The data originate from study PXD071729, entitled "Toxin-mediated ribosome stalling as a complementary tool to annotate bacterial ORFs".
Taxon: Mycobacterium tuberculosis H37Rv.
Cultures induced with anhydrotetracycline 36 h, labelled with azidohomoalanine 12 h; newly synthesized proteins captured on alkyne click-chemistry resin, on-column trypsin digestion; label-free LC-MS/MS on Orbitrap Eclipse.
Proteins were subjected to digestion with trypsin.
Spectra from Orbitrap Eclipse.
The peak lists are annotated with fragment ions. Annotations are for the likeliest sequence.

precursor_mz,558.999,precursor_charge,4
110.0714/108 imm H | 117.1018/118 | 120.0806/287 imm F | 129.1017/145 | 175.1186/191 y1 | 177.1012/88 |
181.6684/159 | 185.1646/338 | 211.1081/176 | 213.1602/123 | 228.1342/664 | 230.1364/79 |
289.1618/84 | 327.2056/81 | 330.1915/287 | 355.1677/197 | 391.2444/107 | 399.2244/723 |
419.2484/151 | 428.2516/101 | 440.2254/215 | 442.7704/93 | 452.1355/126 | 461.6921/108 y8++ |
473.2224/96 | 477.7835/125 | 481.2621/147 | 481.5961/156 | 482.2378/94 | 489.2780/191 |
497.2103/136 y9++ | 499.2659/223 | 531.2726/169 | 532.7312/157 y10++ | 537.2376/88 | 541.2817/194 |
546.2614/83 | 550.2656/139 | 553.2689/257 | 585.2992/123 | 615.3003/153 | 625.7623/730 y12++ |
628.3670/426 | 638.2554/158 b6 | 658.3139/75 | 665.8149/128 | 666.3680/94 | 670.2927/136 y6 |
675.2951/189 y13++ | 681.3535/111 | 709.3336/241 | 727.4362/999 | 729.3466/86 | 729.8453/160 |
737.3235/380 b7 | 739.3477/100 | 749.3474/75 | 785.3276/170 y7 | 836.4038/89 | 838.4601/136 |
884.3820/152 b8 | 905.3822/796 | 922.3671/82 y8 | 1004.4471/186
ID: AAEHDNVFVGEAAHDGEHGDR (very strong)
PTMs: none
Theoretical neutral mass: 2231.9580 Da
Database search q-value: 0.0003
Protein: Phenolphthiocerol/phthiocerol polyketide synthase subunit E (ppsE, P9WQE1)
Location: 520-540
Organism: Mycobacterium tuberculosis
Measured neutral mass: 2231.967 Da